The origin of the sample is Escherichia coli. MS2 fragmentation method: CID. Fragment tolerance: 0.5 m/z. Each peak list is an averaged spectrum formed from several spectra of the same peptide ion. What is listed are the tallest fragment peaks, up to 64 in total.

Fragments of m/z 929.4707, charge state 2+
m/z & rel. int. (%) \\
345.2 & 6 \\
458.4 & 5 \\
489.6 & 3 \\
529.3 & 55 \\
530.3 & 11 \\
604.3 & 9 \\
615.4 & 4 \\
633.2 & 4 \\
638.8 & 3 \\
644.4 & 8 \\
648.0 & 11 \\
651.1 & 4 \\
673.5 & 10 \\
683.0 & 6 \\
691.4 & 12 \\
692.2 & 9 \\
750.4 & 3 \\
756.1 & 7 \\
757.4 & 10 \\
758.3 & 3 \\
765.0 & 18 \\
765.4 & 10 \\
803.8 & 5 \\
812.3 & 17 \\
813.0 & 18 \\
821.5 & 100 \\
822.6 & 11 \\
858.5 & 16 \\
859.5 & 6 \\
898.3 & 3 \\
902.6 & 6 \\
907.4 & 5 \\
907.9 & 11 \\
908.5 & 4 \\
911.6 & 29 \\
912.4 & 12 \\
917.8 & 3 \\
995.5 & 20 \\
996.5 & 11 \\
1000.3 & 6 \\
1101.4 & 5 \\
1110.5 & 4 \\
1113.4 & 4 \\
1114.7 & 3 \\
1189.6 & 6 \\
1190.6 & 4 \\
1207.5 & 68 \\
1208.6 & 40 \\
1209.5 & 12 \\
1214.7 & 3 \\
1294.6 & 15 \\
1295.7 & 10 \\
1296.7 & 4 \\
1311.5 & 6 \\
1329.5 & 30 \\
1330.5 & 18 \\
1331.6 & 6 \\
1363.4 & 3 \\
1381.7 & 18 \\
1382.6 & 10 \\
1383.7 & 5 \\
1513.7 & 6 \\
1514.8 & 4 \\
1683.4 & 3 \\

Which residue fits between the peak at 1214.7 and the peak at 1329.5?
The spacing of 114.8 matches aspartate (D), whose residue mass is 115.0.

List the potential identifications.
TDLFSSPDHTLDALGLR (prob. 0.99)

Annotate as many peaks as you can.
y3 at 345.2, y4 at 458.4, y5 at 529.3, y6 at 644.4, y7 at 757.4, y8 at 858.5, y9 at 995.5, y10 at 1110.5, y11 at 1207.5, y11++ at 604.3, y12 at 1294.6, y12++ at 648.0, y13 at 1381.7, y13++ at 691.4, y14++ at 765.0, y15++ at 821.5, b6 at 651.1, b9 at 1000.3, b10 at 1101.4, b11 at 1214.7, b12 at 1329.5, b14 at 1513.7, y11-H2O at 1189.6, y12-H2O++ at 638.8, b6-H2O at 633.2, b12-H2O at 1311.5, y5 isotope at 530.3, y7 isotope at 758.3, y8 isotope at 859.5, y9 isotope at 996.5, y11 isotope at 1208.6, y12 isotope at 1295.7, b12 isotope at 1330.5, b14 isotope at 1514.8

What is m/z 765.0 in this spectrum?
The peak at m/z 765.0 is the ion y14++, which here means the last 14 residues (FSSPDHTLDALGLR), charge 2+.

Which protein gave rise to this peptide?
Sulfur carrier protein TusA (tusA, P0A890), residues 2 to 18.

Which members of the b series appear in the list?
b6, b9, b10, b11, b12 and b14.